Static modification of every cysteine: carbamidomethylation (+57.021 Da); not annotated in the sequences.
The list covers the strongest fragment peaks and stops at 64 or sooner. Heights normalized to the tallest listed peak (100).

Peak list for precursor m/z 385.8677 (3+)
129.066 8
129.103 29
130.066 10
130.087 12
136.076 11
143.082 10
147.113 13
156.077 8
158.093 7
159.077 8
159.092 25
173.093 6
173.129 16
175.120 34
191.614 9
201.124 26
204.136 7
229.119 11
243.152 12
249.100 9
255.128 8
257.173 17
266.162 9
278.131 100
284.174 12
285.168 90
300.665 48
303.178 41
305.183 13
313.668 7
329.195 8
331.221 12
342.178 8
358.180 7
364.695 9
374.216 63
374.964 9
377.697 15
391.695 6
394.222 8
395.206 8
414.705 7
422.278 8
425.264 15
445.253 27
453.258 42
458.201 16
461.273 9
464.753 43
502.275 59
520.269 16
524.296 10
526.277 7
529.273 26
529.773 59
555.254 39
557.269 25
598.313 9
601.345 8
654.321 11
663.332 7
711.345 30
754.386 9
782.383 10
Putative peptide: PGREDVGAAGAR
P(correct): 0.99
Modified residues: none
Calculated monoisotopic mass: 1154.5792 Da
Intensity explained: 48%
Backbone bonds with an ion: 7 of 11
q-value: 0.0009
From protein: Retinitis pigmentosa 9 protein (RP9, Q8TA86)
Protein's organism: Homo sapiens
Observed mass: 1154.581 Da
Order not shown by the fragments: G2-D5, G10-A11
Peak assignments: 175.120 -> y_1+ +R, 303.178 -> y_3+ +GA, 374.216 -> y_4+ +A, 445.253 -> y_5+ +A, 502.275 -> y_6+ +G, 601.345 -> y_7+ +V, 529.773 -> y_11++, 555.254 -> b_5+, 278.131 -> b_5++, 654.321 -> b_6+ +V, 711.345 -> b_7+ +G, 782.383 -> b_8+ +A, 391.695 -> b_8++, 158.093 -> y_1-NH3+, 285.168 -> y_3-H2O+, 754.386 -> a_8+, 458.201 -> internal GRED

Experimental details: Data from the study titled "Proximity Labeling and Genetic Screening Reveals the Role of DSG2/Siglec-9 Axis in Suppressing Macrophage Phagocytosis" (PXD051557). organism=Homo sapiens. The sample: strain: A375 melanoma cell line; material: cells; extract: streptavidin enrichment of biotinylated proteins. The digesting enzyme was trypsin. Spectra were recorded on Q Exactive using HCD fragmentation.